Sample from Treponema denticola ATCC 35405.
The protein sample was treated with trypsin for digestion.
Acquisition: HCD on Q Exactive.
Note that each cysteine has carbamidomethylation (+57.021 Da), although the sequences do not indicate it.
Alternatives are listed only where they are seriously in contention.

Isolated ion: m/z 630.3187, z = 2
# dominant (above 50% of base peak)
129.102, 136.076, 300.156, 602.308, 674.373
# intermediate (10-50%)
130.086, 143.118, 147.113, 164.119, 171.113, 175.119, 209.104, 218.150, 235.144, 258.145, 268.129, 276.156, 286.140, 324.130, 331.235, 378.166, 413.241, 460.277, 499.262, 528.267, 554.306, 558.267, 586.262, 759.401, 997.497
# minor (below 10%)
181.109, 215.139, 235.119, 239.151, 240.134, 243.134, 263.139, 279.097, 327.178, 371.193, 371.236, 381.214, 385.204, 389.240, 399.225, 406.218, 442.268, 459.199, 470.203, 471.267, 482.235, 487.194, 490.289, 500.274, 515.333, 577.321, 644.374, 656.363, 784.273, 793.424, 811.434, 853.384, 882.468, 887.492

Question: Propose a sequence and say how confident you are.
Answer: VYDAHPSTLEK (confidence 99%)

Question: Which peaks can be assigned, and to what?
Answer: y6 at 674.373, immonium Y at 136.076, y1-18 at 129.102, y1 at 147.113, a2 at 235.144, y1-17 at 130.086, y2-18 at 258.145, a5 at 558.267, b3 at 378.166, internal-PST-18 at 268.129, b5 at 586.262, internal-AH at 209.104, internal-PSTLE at 528.267, internal-DAH at 324.130, internal-PST at 286.140, y9 at 997.497, y2 at 276.156, internal-YD at 279.097, internal-HP at 235.119, y5 at 577.321, internal-YDAH at 487.194, b2 at 263.139, y6-18 at 656.363, y7 at 811.434, internal-LE at 243.134, internal-PSTL at 399.225, y3 at 389.240, y4 at 490.289, internal-AH-28 at 181.109, y8 at 882.468, y7-18 at 793.424, internal-TL at 215.139, y7^2 at 406.218, b8-18 at 853.384
Likely co-fragmented peptide: GSGGDKDENILR (2+), giving y1 at 175.119, y4 at 515.333, y5 at 644.374, y6 at 759.401, y7 at 887.492